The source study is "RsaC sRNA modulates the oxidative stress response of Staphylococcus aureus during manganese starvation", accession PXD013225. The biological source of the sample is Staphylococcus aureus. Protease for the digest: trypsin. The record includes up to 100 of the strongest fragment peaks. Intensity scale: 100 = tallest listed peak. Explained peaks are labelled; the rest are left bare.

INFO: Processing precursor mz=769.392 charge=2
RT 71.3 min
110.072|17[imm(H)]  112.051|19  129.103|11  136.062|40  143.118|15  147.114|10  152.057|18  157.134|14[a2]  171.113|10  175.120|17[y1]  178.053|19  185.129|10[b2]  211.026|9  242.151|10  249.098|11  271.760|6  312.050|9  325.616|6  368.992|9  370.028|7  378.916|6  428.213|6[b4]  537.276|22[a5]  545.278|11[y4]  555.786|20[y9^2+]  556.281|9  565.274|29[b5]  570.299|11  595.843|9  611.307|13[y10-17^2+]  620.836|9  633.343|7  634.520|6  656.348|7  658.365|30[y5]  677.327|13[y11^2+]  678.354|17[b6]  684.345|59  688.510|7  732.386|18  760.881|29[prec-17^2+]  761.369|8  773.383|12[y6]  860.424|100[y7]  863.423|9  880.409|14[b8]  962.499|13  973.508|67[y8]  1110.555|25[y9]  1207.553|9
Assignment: ALDQHISDLNQQR (very high)
Elemental formula: C63H104N22O23
Monoisotopic mass: 1536.7645 Da
Explained intensity: 54%
Cleavages seen: 8 of 12
Measured neutral mass: 1536.769 Da